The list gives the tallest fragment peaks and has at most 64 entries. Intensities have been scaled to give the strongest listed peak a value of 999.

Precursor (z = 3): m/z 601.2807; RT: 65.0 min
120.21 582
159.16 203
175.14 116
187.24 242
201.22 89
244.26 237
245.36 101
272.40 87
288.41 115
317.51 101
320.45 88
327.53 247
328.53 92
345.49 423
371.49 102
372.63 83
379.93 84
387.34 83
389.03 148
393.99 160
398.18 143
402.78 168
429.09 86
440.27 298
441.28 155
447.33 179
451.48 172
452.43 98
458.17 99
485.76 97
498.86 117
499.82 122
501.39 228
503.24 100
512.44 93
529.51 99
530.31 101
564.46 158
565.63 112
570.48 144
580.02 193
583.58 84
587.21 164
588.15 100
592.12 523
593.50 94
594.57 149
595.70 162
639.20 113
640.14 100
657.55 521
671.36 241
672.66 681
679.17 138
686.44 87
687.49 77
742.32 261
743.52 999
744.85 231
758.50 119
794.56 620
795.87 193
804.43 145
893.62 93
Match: AASSGGGSDAC(+57.02)PEGPRAVR [fairly confident]
Formula: C70H116N26O28S | Monoisotopic mass: 1800.8173 Da | Order not shown by the fragments: A1-S4, S8-P15, R16-V18
Fragment ions: y1 (175.14); y4 (501.39); y12++ (657.55); y13++ (686.44); y15++ (743.52); b9++ or y3 (345.49)

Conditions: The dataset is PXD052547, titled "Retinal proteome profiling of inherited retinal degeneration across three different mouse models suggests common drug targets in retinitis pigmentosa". Taxonomy: Mus musculus. Conditions of this sample: material: retina; genotype: RhoP23H/WT heterozygous; health: retinitis pigmentosa model (autosomal dominant). The digest was prepared with trypsin. Recorded with HCD fragmentation (instrument: Orbitrap Fusion Lumos). Low-resolution MS/MS; allow 0.5 m/z on fragment masses.